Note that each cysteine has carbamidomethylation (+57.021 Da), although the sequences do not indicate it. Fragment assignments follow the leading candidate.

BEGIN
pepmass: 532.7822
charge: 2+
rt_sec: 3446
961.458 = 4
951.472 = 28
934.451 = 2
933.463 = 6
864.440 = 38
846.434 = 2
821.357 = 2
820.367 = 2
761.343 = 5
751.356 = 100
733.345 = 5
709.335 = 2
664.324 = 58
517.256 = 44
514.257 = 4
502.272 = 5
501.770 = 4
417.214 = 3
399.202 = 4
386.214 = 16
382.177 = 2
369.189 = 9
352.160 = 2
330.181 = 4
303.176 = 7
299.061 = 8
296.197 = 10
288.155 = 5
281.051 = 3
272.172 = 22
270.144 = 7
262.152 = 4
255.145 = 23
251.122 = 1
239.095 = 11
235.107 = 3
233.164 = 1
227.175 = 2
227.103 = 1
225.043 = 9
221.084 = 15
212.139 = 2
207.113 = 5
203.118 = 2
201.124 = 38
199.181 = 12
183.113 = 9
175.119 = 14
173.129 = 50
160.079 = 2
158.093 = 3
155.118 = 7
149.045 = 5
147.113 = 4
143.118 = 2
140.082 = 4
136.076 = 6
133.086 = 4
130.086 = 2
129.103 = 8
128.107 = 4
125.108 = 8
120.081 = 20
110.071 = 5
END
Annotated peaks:
175.119 y1
272.172 y2
386.214 y3
517.256 y4
664.324 y5
751.356 y6
864.440 y7
951.472 y8
201.124 b2
158.093 y1-NH3
255.145 y2-NH3
369.189 y3-NH3
733.345 y6-H2O
846.434 y7-H2O
933.463 y8-H2O
934.451 y8-NH3
183.113 b2-H2O
296.197 b3-H2O
173.129 a2
207.113 SF-CO internal
235.107 SF internal
270.144 SLS-H2O internal
288.155 SLS internal
120.081 imm F
Interpretation: LSLSFMNPR (0.99)
Elemental formula: C47H77N13O13S
Bonds covered: 8 of 8
Taxon: Homo sapiens
Observed mass: 1063.550 Da

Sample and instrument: Species of origin: Homo sapiens. For these spectra the fragmentation method was HCD.